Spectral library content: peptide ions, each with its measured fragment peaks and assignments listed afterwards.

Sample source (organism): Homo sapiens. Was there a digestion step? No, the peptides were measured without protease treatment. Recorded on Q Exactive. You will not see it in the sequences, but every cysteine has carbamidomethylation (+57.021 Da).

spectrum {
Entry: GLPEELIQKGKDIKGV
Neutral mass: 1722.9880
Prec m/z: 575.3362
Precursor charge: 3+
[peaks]
[101.071]=0.01 "immonium Q"
[102.055]=0.02 "immonium E"
[104.053]=0.01
[110.071]=0.05
[118.086]=0.01 "y1"
[120.081]=0.05
[129.102]=0.12
[136.075]=0.03
[143.117]=0.12 "a2"
[171.112]=0.03 "b2"
[173.128]=0.01
[187.144]=0.01
[199.107]=0.02 "int PE-CO"
[207.112]=0.01
[227.102]=0.03 "int PE"
[233.128]=0.01
[261.122]=0.01
[274.118]=0.02
[302.113]=0.02
[303.202]=0.02 "y3"
[356.144]=0.02 "int PEE"
[416.286]=0.02 "y4"
[469.227]=0.02 "int LPEE"
[582.311]=0.01 "int PEELI"
[716.431]=0.02 "y7"
[844.527]=0.01 "y8"
[1085.658]=0.02 "y10"
[1138.607]=0.03
[1149.631]=0.05
[1198.753]=0.02 "y11"
[1251.693]=0.03
[1309.792]=0.01 "y12-H2O"
[1324.688]=0.05
[1327.795]=0.07 "y12"
[1379.788]=0.09
[1423.761]=0.01
[1436.808]=0.01
[1437.824]=0.01
[1454.814]=0.01
[1454.836]=0.01
[1456.830]=0.07 "y13"
[1477.730]=0.01
[1536.869]=0.04 "y14-NH3"
[1553.887]=1.00 "y14"
[1585.823]=0.02
}
Conf.: almost certain

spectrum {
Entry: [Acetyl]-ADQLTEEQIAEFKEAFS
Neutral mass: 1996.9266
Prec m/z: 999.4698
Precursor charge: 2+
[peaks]
[101.068]=0.08
[110.071]=0.21
[114.055]=0.10 "b1"
[115.087]=0.06
[120.081]=1.00 "immonium F"
[129.102]=0.94
[133.043]=0.13
[136.075]=0.40
[141.102]=0.06
[155.082]=0.08
[159.092]=0.17
[169.097]=0.07
[169.133]=0.07
[171.113]=0.09
[173.129]=0.09
[183.148]=0.14
[197.128]=0.11
[201.123]=0.13
[203.103]=0.11
[207.098]=0.11
[211.144]=0.08
[213.086]=0.08
[215.139]=0.11
[227.101]=0.07
[228.133]=0.06
[229.080]=0.08 "b2"
[240.098]=0.08
[240.134]=0.11
[242.112]=0.07
[242.149]=0.09
[243.132]=0.07
[244.092]=0.29
[246.108]=0.05
[253.117]=0.11 "y2"
[257.124]=0.07
[258.109]=0.07
[276.172]=0.06
[312.157]=0.06
[326.172]=0.05
[357.139]=0.36 "b3"
[423.189]=0.11
[451.230]=0.10
[470.224]=0.33 "b4"
[476.252]=0.09 "int AEFK"
[553.257]=0.16 "b5-H2O"
[571.270]=0.20 "b5"
[572.213]=0.09
[581.289]=0.14 "y5"
[605.293]=0.10
[643.251]=0.07
[682.301]=0.20 "b6-H2O"
[700.322]=0.09 "b6"
[728.360]=0.09 "y6"
[789.403]=0.06
[829.355]=0.10 "b7"
[855.439]=0.05
[857.395]=0.08 "y7"
[864.439]=0.10
[878.478]=0.05
[879.458]=0.05
[910.467]=0.07
[928.430]=0.10 "y8"
[929.475]=0.13
[955.501]=0.11
[980.519]=0.08
[989.515]=0.07
[1041.543]=0.11 "y9"
[1060.535]=0.07
[1070.505]=0.19 "b9"
[1071.529]=0.07
[1076.558]=0.07
[1104.570]=0.07
[1111.579]=0.10
[1116.583]=0.07
[1129.598]=0.19
[1131.574]=0.07
[1141.555]=0.07 "b10"
[1144.572]=0.07
[1176.607]=0.06
[1187.599]=0.07
[1203.632]=0.06
[1205.576]=0.17
[1211.623]=0.08
[1216.628]=0.06
[1230.615]=0.07
[1233.625]=0.05
[1234.664]=0.05
[1246.634]=0.05
[1260.639]=0.06
[1272.633]=0.06
[1276.628]=0.17
[1280.667]=0.05
[1288.671]=0.07
[1298.672]=0.07
[1301.675]=0.06
[1318.668]=0.07
[1385.695]=0.08
[1528.731]=0.06 "y13"
[1745.805]=0.08 "b15"
[1746.834]=0.06
}
Conf.: almost certain

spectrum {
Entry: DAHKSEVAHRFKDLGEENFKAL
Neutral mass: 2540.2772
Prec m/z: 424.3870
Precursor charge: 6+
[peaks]
[102.055]=0.34 "immonium E"
[110.072]=0.32 "immonium H"
[120.081]=0.88 "immonium F"
[129.066]=0.03
[129.102]=1.00
[130.050]=0.07
[132.102]=0.21 "y1"
[136.076]=0.04
[138.066]=0.02
[141.065]=0.08
[143.118]=0.06 "int VA-CO"
[155.118]=0.13
[157.133]=0.04
[159.076]=0.34 "a2"
[170.045]=0.02
[171.113]=0.05 "int VA"
[182.128]=0.02
[183.112]=0.04
[185.164]=0.02
[187.071]=0.14 "b2"
[199.180]=0.04
[200.139]=0.05 "int KA"
[201.123]=0.06 "int EV-CO"
[203.138]=0.12 "y2"
[209.104]=0.08 "int AH"
[212.103]=0.06
[226.081]=0.02
[226.154]=0.03
[228.133]=0.04
[229.117]=0.02 "int EV"
[234.124]=0.02
[241.081]=0.04
[248.150]=0.02
[266.161]=0.07 "int HK"
[276.170]=0.14 "int FK"
[279.650]=0.02
[306.119]=0.05 "b3-H2O"
[313.180]=0.02
[324.129]=0.16 "b3"
[325.185]=0.03
[328.129]=0.04
[329.196]=0.02
[331.233]=0.36 "y3"
[334.711]=0.02
[343.143]=0.03
[347.209]=0.05 "int FKA"
[373.186]=0.06
[478.304]=0.28 "y4"
[481.257]=0.02
[489.175]=0.03
[625.852]=0.04
[640.298]=0.03
[668.295]=0.04 "b6"
[683.413]=0.02
[684.296]=0.03
[685.364]=0.04
[732.005]=0.02
[732.355]=0.03
[739.370]=0.11 "a7"
[740.868]=0.02
[741.319]=0.02
[749.391]=0.03
[755.378]=0.02
[759.327]=0.02
[762.374]=0.02
[767.375]=0.08 "b7"
[805.391]=0.01
[813.905]=0.02
[838.402]=0.02 "b8"
[846.425]=0.02 "b15++"
[854.433]=0.02
[862.409]=0.02
[871.422]=0.01
[872.408]=0.01
[1269.794]=0.18
[1406.720]=0.05 "b12"
[1475.846]=0.41
[1498.727]=0.05
[1504.732]=0.03 "b13-NH3"
[1521.755]=0.41 "b13"
[1606.832]=0.46 "a14"
[1632.784]=0.21
[1634.828]=0.50 "b14"
[1663.859]=0.44 "a15"
[1691.852]=0.27 "b15"
[1792.906]=0.57 "a16"
[1801.894]=0.06
[1802.879]=0.22 "b16-H2O"
[1820.895]=0.95 "b16"
[1930.931]=0.27
[1949.937]=0.29 "b17"
[2028.953]=0.16
[2046.950]=0.30 "b18-NH3"
[2063.994]=0.15 "b18"
[2130.003]=0.31
[2148.014]=0.27
[2286.092]=0.32
[2357.128]=0.50
[2375.144]=0.61
[2393.157]=0.54 "b21-NH3"
}
Conf.: almost certain

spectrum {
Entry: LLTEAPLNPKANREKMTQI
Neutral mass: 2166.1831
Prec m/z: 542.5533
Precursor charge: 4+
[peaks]
[101.069]=0.01
[102.055]=0.05 "immonium E"
[110.072]=0.03
[120.081]=0.13
[129.102]=0.12
[130.050]=0.01
[132.102]=0.04 "y1"
[136.076]=0.02
[140.071]=0.02
[141.102]=0.02 "int AP-CO"
[159.076]=0.02
[168.066]=0.02
[169.097]=0.02 "int AP"
[173.092]=0.01
[173.128]=0.02
[183.149]=0.03 "int PL-CO"
[185.092]=0.04
[187.144]=0.02 "int LT-CO"
[197.128]=0.02 "int LT-H2O"
[199.180]=0.33 "a2"
[201.124]=0.01
[203.103]=0.17 "int TE-CO"
[211.144]=0.03 "int PL"
[213.087]=0.02 "int TE-H2O"
[215.139]=0.02 "int LT"
[226.155]=0.02 "int PK"
[227.175]=0.11 "b2"
[231.097]=0.24 "int TE"
[233.165]=0.05
[241.082]=0.01
[242.149]=0.02 "y2-H2O"
[243.133]=0.02 "y2-NH3"
[261.155]=0.02
[284.125]=0.01 "int TEA-H2O"
[302.135]=0.05 "int TEA"
[309.155]=0.01
[325.188]=0.04 "int PLN"
[326.173]=0.01
[328.225]=0.01 "b3"
[396.225]=0.01 "int APLN"
[450.211]=0.01
[459.220]=0.01
[510.289]=0.02 "b5-H2O"
[521.312]=0.02
[570.258]=0.01
[626.400]=0.01
[634.033]=0.01
[641.286]=0.02
[644.412]=0.03
[654.388]=0.02
[672.409]=0.04
[694.282]=0.04
[728.317]=0.04
[763.413]=0.01 "y13-NH3++"
[773.456]=0.01
[783.444]=0.02
[801.448]=0.04
[807.365]=0.01
[807.461]=0.02
[807.485]=0.02
[812.120]=0.01
[825.371]=0.25
[920.547]=0.02
[1065.590]=0.03
[1082.613]=0.13
[1090.573]=0.02 "y9"
[1184.623]=0.04
[1298.671]=0.06
[1315.714]=0.23 "y11"
[1326.653]=0.05
[1412.732]=0.05 "y12-NH3"
[1429.766]=0.13 "y12"
[1451.783]=0.02
[1473.726]=0.06
[1491.774]=0.05
[1508.798]=0.09
[1526.811]=0.06
[1542.840]=0.07 "y13"
[1562.816]=0.03
[1579.830]=0.07
[1597.851]=0.03
[1621.881]=0.09 "y14-H2O"
[1639.893]=1.00 "y14"
[1692.913]=0.04 "y15-H2O"
[1708.877]=0.02
[1710.931]=0.79 "y15"
[1809.939]=0.03
[1821.959]=0.11 "y16-H2O"
[1839.974]=0.13 "y16"
[1941.032]=0.16 "y17"
[1951.002]=0.05
[2036.084]=0.06 "b18"
[2149.175]=0.08
}
Conf.: almost certain

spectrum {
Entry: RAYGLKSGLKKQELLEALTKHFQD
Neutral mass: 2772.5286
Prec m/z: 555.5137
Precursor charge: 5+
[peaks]
[102.055]=0.02 "immonium E"
[110.071]=0.04 "immonium H"
[120.081]=0.08 "immonium F"
[129.102]=0.20
[134.044]=0.02 "y1"
[136.075]=0.05 "immonium Y"
[173.128]=0.02
[207.112]=0.02
[215.139]=0.01
[244.092]=0.01 "y2-H2O"
[245.076]=0.01 "y2-NH3"
[246.181]=0.01
[262.103]=0.01 "y2"
[292.164]=0.01
[388.189]=0.01 "y6++"
[448.229]=0.03 "b4"
[533.319]=0.05 "a5"
[551.912]=0.02 "prec-H2O^5"
[561.313]=0.08 "b5"
[623.372]=0.02
[674.321]=0.02 "y5"
[686.334]=0.02
[689.413]=0.02 "b6"
[751.431]=0.01
[758.343]=0.01 "y6-NH3"
[771.419]=0.01
[775.365]=0.04 "y6"
[776.448]=0.01 "b7"
[781.407]=0.02
[799.422]=0.04
[884.516]=0.01
[888.454]=0.02 "y7"
[912.501]=0.03
[959.492]=0.03 "y8"
[1040.562]=0.03
[1202.734]=0.02 "b11"
[1236.684]=0.03
[1254.696]=0.02
[1330.794]=0.02 "b12"
[1417.751]=0.02
[1428.838]=0.02
[1563.855]=0.01
[1572.923]=0.07 "b14"
[1644.912]=0.03
[1658.007]=0.02 "a15"
[1662.936]=0.11
[1685.997]=0.10 "b15"
[1815.039]=0.14 "b16"
[1840.064]=0.02
[1886.099]=0.21 "b17"
[1999.144]=0.04 "b18"
[2068.121]=0.04 "y18-NH3"
[2085.121]=0.09 "y18"
[2212.234]=0.02
[2347.349]=0.10 "b21-H2O"
[2365.363]=0.06 "b21"
[2484.448]=0.03 "a22"
[2512.432]=0.08 "b22"
[2529.460]=0.07
[2640.507]=0.07 "b23"
[2756.508]=0.41
[2773.536]=1.00 "prec"
}
Conf.: almost certain